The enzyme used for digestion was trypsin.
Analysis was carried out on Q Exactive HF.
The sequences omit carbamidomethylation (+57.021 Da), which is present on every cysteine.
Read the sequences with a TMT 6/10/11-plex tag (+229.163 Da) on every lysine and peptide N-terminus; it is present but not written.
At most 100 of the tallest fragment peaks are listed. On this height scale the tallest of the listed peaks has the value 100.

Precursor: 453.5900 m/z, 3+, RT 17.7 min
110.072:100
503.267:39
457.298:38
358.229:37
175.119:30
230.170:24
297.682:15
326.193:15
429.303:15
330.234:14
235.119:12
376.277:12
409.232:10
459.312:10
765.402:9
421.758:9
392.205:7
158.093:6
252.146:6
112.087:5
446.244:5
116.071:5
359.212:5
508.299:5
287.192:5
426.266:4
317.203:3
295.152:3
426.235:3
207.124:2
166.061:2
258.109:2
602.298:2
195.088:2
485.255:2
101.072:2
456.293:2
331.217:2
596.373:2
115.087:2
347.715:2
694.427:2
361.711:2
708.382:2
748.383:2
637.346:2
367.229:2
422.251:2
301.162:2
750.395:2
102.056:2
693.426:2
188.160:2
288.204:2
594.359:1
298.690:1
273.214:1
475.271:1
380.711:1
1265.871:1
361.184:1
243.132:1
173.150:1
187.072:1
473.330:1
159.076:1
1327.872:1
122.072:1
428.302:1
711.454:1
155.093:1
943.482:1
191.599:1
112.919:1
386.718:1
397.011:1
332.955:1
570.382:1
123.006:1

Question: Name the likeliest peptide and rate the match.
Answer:
  GAVHGAEVPHR | firm

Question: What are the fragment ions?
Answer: 175.119: y1, 409.232: y3, 508.299: y4, 637.346: y5, 708.382: y6, 765.402: y7, 287.192: b1, 358.229: b2, 457.298: b3, 594.359: b4, 297.682: b4^2, 326.193: b5^2, 361.711: b6^2, 426.235: b7^2, 158.093: y1-NH3, 295.152: y2-NH3, 392.205: y3-NH3, 330.234: a2, 429.303: a3, 195.088: HG internal, 207.124: PH-CO internal, 235.119: PH internal, 258.109: GAE internal, 102.056: immonium E, 110.072: immonium H, 112.087: immonium R-NH3, 230.170: cleaved tag